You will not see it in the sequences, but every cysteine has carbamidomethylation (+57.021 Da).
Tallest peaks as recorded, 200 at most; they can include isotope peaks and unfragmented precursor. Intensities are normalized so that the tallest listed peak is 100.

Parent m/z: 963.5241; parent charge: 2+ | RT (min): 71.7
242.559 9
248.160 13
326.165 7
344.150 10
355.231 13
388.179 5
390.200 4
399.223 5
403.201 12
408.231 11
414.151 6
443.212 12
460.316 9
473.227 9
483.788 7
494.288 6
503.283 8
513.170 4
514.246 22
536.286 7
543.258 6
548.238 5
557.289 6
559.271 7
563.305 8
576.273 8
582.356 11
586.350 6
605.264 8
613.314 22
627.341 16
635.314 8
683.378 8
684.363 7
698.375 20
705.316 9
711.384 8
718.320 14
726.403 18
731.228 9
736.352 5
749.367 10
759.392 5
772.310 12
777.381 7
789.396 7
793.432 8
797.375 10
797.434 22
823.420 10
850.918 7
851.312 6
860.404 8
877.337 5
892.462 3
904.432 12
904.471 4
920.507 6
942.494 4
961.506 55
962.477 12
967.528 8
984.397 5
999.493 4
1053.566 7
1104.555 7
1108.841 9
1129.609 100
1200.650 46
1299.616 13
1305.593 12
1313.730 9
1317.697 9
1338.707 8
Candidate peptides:
1. AVIDDVLAPLNLEDISTK (0.90)
Modifications: none; Elemental formula: C85H144N20O30; Precursor error: -1.1 ppm; Intensity explained: 33%; Observed mass: 1925.034 Da; Order taken from the database: A1-D4, P9-E13, D14-S16, T17-K18
Interpreted peaks:
y2	248.160
b4	399.223
int. VIDD	443.212
b5	514.246
y5	563.305
b6	613.314
b7	726.403
b8	797.434
y10	1129.609
y11	1200.650
y12	1313.730

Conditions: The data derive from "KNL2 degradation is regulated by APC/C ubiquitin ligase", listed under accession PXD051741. The sample is from Arabidopsis thaliana. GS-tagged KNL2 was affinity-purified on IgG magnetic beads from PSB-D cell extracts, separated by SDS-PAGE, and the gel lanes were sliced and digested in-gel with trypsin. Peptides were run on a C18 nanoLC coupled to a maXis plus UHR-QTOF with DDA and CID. Sample conditions: extract: IgG bead affinity purification, in-gel tryptic digest. Protein cleavage by trypsin. Instrument | maXis.